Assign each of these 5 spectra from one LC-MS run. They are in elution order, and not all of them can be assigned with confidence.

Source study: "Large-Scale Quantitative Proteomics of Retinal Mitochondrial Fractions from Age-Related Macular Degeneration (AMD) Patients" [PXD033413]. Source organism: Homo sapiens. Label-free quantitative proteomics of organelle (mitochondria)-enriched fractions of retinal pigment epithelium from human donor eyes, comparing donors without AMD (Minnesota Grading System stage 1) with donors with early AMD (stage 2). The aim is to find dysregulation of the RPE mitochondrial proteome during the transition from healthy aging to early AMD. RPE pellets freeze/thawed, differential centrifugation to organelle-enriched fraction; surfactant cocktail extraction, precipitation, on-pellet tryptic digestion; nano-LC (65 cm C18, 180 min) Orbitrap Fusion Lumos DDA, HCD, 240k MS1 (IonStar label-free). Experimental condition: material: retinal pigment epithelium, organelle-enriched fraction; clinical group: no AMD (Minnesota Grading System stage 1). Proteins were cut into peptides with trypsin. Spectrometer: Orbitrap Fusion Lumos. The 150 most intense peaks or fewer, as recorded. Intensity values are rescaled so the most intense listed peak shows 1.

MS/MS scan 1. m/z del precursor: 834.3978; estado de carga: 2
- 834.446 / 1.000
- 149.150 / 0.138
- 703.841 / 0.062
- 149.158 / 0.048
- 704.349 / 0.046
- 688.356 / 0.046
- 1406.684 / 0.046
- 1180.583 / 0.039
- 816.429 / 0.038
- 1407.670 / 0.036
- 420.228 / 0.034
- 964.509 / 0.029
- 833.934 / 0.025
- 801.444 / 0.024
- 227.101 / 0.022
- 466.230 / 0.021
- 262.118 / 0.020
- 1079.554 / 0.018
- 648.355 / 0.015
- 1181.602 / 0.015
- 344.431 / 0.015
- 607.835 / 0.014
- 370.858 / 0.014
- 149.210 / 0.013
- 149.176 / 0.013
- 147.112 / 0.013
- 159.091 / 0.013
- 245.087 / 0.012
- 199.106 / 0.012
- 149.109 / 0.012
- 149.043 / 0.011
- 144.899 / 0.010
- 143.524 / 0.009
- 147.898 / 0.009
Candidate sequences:
1) FNPETDYLTGTD[-18.0106]GKK, probability 50%
2) FNPETDYLT[-18.0106]GTDGKK, probability 20%
3) FNPETDYLTGT[-18.0106]DGKK, probability 20%
Precursor neutral mass: 1666.781 Da
Fragment matches under the best match: y1 (147.11) | b2 (262.12) | y7 (688.36) | y13²⁺ (703.84) | y13²⁺+i (704.35) | y8 (801.44) | y9 (964.51) | y11 (1180.58) | y13 (1406.68)

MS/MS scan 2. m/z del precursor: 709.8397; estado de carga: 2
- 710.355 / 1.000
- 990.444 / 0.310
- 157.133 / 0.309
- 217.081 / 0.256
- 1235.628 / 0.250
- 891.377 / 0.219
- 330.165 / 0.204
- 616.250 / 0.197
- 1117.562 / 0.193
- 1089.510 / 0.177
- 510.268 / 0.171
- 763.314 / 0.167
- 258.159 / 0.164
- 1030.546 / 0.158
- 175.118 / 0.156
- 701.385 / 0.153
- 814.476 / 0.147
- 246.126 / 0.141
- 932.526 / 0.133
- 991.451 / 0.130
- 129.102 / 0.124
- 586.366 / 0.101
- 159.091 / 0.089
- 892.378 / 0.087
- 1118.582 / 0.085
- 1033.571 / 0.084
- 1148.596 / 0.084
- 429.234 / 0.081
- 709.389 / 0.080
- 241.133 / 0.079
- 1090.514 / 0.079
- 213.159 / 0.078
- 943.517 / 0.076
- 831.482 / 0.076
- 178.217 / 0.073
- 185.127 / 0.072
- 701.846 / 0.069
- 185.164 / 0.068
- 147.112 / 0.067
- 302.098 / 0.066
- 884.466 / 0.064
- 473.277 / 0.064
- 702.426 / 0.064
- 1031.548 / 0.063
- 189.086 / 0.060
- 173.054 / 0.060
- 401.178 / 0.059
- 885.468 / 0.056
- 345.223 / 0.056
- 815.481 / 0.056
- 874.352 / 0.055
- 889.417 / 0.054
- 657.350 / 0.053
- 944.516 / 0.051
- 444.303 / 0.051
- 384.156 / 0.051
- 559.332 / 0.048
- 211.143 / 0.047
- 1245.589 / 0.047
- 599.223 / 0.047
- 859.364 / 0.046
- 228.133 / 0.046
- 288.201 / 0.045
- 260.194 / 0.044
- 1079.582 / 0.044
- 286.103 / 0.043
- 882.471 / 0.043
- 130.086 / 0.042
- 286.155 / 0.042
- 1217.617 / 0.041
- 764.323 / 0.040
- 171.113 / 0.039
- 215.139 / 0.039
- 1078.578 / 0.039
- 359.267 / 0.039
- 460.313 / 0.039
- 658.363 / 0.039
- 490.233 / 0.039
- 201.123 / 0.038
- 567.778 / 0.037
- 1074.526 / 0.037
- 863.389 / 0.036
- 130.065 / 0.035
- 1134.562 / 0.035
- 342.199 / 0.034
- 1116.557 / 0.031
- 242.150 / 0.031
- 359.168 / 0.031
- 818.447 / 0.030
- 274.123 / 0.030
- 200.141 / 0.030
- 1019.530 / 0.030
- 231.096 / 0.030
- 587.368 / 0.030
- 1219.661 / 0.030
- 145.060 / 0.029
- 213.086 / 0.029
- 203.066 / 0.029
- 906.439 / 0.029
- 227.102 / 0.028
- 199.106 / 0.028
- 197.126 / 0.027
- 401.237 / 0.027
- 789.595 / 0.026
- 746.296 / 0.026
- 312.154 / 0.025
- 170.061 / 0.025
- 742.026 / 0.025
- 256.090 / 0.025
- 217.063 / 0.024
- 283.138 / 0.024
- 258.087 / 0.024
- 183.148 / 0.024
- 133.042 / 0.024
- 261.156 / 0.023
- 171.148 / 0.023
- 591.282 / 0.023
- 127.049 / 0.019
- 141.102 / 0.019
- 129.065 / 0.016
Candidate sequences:
1) SEIVVQFPC[+57.0215]SD[-18.0106]R, probability 65%
2) SEIVVQFPC[+57.0215]S[-18.0106]DR, probability 25%
Precursor neutral mass: 1417.665 Da
Fragment matches under the best match: Imm-C(cam) (133.04) | y1 (175.12) | a2 (189.09) | b2 (217.08) | b3-H2O (312.15) | b3 (330.17) | internal EIV (342.20) | y3 (359.17) | a4 (401.24) | b4 (429.23) | y5-NH3 (599.22) | y5 (616.25) | y6-NH3 (746.30) | y6 (763.31) | y6+i (764.32) | y7-NH3 (874.35) | b8-H2O (882.47) | y7 (891.38) | y7+i (892.38) | y8 (990.44) | y8+i (991.45) | y9 (1089.51) | y9+i (1090.51)

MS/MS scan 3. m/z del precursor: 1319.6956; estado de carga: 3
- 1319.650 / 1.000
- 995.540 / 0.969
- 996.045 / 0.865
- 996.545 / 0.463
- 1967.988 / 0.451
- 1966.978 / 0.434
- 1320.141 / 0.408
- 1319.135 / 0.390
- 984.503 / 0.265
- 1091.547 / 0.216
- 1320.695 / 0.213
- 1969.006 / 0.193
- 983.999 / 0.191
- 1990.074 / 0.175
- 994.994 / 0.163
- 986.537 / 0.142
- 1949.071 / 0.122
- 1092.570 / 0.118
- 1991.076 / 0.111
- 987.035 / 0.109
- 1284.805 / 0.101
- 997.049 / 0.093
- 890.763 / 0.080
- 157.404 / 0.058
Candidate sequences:
1) LVQDAYLSRPGRALAHQLGLAEDEDVLFTVFAQGQK via the M+1 peak, probability 45%
2) other, probability 55%
Precursor neutral mass: 3956.065 Da (M+1 peak)
Fragment matches: y18²⁺ (984.00) | y18²⁺+i (984.50) | b18-H2O²⁺ (986.54) | b18-H2O²⁺+i (987.04) | b18²⁺ (995.54) | b18²⁺+i (996.05) | b18²⁺+2i (996.55) | b18²⁺+3i (997.05) | y18 (1966.98) | y18+i (1967.99) | y18+2i (1969.01) | b18 (1990.07) | b18+i (1991.08)

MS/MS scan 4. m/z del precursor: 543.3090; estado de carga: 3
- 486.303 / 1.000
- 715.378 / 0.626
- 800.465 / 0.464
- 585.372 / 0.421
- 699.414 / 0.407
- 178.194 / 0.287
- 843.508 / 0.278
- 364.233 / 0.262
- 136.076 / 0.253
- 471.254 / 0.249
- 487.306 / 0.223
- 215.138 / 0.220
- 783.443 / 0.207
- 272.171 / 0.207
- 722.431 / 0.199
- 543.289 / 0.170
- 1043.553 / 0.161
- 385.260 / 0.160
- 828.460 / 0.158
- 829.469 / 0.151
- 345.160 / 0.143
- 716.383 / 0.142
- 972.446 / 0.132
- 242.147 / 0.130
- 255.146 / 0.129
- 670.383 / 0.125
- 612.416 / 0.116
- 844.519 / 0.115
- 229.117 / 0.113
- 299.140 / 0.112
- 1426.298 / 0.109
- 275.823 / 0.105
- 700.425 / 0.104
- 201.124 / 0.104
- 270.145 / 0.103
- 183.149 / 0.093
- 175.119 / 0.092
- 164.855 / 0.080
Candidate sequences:
1) KN[+0.9840]NLPFLTNVTLPR, probability 55%
2) KNN[+0.9840]LPFLTNVTLPR, probability 40%
Precursor neutral mass: 1626.905 Da
Fragment matches under the best match: y1 (175.12) | internal VT (201.12) | internal LT (215.14) | y2-NH3 (255.15) | y2 (272.17) | y3 (385.26) | b4 (471.25) | y4 (486.30) | y4+i (487.31) | y5 (585.37) | y6 (699.41) | b6 (715.38) | b6+i (716.38) | y7-NH3 (783.44) | y7 (800.47) | b7 (828.46) | b7+i (829.47) | b9 (1043.55)

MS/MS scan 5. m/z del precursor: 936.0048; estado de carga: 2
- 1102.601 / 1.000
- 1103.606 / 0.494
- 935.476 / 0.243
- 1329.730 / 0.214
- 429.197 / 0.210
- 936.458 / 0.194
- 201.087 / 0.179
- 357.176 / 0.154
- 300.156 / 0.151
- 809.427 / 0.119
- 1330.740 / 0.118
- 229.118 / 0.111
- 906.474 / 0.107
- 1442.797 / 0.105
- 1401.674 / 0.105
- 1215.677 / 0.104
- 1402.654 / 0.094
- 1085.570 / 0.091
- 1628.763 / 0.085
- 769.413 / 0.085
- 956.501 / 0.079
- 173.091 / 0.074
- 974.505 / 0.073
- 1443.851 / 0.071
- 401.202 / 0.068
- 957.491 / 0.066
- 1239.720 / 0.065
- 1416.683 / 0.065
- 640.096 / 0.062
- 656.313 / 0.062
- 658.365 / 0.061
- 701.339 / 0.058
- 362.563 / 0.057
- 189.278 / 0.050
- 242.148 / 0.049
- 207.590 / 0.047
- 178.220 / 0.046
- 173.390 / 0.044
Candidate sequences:
1) AEVEINIPVTFH[+57.0215]GLFK, probability 70%
2) other, probability 30%
Precursor neutral mass: 1869.995 Da
Fragment matches: a2 (173.09) | b2 (201.09) | internal EV (229.12) | b3 (300.16) | internal EIN (357.18) | a4 (401.20) | b4 (429.20) | b6 (656.31) | y5 (658.37) | b7 (769.41) | y7 (906.47) | y9-NH3 (1085.57) | y9 (1102.60) | y9+i (1103.61) | y10 (1215.68) | y11 (1329.73) | y11+i (1330.74) | y12 (1442.80)